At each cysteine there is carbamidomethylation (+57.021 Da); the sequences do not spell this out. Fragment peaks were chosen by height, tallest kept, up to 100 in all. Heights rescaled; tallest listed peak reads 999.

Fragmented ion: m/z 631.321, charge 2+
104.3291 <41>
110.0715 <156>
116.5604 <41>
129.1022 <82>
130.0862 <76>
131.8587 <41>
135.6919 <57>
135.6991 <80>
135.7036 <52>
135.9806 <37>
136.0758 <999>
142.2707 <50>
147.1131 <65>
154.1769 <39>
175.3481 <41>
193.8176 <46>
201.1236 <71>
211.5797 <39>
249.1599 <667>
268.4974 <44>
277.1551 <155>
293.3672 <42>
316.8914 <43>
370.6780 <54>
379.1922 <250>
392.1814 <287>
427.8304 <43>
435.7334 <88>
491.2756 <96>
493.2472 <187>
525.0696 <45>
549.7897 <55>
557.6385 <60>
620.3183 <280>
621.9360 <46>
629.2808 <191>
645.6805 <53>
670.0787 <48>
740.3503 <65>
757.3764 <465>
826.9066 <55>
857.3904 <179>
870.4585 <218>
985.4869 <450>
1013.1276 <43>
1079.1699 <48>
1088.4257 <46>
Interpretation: YLDIHERMGK
How sure: confident
PTMs: none
Molecular formula: C55H88N16O16S
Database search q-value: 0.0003
Protein match: Mitochondrial import inner membrane translocase subunit Tim10 (Timm10, P62073)
Protein positions: 58-67
Order taken from the database: R7-G9
What each peak is:
147.1131  y1
491.2756  y4
620.3183  y5
757.3764  y6
379.1922  y6 2+
870.4585  y7
435.7334  y7 2+
985.4869  y8
493.2472  y8 2+
549.7897  y9 2+
277.1551  b2
392.1814  b3
129.1022  y1-H2O
130.0862  y1-NH3
740.3503  y6-NH3
370.6780  y6-NH3 2+
249.1599  a2
110.0715  H immonium
136.0758  Y immonium

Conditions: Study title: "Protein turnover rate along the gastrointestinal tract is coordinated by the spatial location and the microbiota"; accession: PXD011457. Organism of origin: Mus musculus. Conditions of this sample: fraction: SAX fraction pH 3. Digestion enzyme: trypsin. Tandem mass spectra were obtained by HCD.